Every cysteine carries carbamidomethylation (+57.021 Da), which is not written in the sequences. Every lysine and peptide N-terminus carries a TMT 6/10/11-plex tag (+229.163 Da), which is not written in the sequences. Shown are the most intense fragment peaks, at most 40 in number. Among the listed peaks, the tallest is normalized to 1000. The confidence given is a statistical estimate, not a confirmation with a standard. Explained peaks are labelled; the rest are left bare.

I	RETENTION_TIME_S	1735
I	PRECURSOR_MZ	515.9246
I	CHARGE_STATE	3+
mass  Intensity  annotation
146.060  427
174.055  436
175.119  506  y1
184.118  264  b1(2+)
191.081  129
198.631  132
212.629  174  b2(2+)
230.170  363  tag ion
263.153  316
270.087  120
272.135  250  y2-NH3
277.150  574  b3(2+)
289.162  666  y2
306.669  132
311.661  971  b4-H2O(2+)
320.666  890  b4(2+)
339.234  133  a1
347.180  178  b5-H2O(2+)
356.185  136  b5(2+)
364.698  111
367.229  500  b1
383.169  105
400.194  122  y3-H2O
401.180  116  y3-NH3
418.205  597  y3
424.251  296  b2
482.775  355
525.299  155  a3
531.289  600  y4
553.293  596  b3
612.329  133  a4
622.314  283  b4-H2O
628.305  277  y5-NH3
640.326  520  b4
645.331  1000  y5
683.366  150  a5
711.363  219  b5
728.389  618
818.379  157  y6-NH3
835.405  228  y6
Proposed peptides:
1. HGESAW[Trp->Kynurenin]NLENR, 0.90
Elemental formula: C62[13C]4H101N20[15N]O22 | Calculated mass: 1544.7535 Da | Precursor mass error: -1.0 ppm | Intensity explained: 79% | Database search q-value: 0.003 | Residues whose order the peaks leave open: none

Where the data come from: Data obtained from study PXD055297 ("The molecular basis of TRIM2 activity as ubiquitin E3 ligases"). The study's record names Homo sapiens and Mus musculus. Experimental condition: method: TMT isobaric labelling, high pH reversed-phase fractionation, nanoLC-MS/MS DDA; fraction: fraction 7. Enzymatic digestion was performed using trypsin. Fragmentation type: HCD.